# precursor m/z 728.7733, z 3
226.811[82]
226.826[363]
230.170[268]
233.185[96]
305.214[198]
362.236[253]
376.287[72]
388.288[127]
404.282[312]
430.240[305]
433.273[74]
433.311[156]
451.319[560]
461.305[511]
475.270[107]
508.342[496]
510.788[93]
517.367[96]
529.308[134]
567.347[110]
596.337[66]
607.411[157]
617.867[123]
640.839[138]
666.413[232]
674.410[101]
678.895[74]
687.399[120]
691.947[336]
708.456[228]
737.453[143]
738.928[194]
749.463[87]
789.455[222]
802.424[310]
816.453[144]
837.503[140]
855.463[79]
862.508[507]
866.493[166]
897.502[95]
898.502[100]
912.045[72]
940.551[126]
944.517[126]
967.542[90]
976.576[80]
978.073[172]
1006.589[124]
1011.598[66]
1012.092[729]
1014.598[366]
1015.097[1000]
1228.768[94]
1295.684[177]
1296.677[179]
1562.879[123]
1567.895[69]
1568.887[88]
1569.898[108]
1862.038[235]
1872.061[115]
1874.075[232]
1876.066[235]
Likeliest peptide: [TMTpro]-GVPEDK[TMTpro]LETVGK[TMTpro]
Certainty: very strong
Close rivals: none found
Theoretical neutral mass: 2183.2983 Da
Mass error: -0.1 ppm
Backbone bonds with an ion: 10 of 11
Species: Bdellovibrio bacteriovorus
Observed mass: 2183.298 Da
Order not shown by the fragments: P3-E4
Peaks accounted for:
226.811[82] <none>
226.826[363] <none>
230.170[268] <none>
233.185[96] <none>
305.214[198] <tag ion>
362.236[253] <b1>
376.287[72] <none>
388.288[127] <none>
404.282[312] <none>
430.240[305] <none>
433.273[74] <none>
433.311[156] <a2>
451.319[560] <y1>
461.305[511] <b2>
475.270[107] <none>
508.342[496] <y2>
510.788[93] <none>
517.367[96] <none>
529.308[134] <none>
567.347[110] <none>
596.337[66] <none>
607.411[157] <y3>
617.867[123] <b6^2>
640.839[138] <none>
666.413[232] <none>
674.410[101] <b7^2>
678.895[74] <none>
687.399[120] <b4>
691.947[336] <y7^2>
708.456[228] <y4>
737.453[143] <none>
738.928[194] <b8^2>
749.463[87] <y8^2>
789.455[222] <b9^2>
802.424[310] <b5>
816.453[144] <none>
837.503[140] <y5>
855.463[79] <none>
862.508[507] <y10^2>
866.493[166] <none>
897.502[95] <none>
898.502[100] <none>
912.045[72] <y11^2>
940.551[126] <none>
944.517[126] <none>
967.542[90] <none>
976.576[80] <none>
978.073[172] <none>
1006.589[124] <none>
1011.598[66] <none>
1012.092[729] <none>
1014.598[366] <none>
1015.097[1000] <none>
1228.768[94] <none>
1295.684[177] <none>
1296.677[179] <none>
1562.879[123] <none>
1567.895[69] <none>
1568.887[88] <none>
1569.898[108] <none>
1862.038[235] <none>
1872.061[115] <none>
1874.075[232] <none>
1876.066[235] <none>

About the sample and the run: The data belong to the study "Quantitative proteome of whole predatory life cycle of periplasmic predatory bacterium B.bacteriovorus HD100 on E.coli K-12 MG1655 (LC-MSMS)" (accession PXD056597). Source organism: Bdellovibrio bacteriovorus HD100. The sample: strain: HD100 and K-12 MG1655; material: cell pellet; genotype: wild type; medium: Ca/HEPES buffer. Enzymatic digestion was performed using trypsin. The instrument used was Orbitrap Fusion Lumos.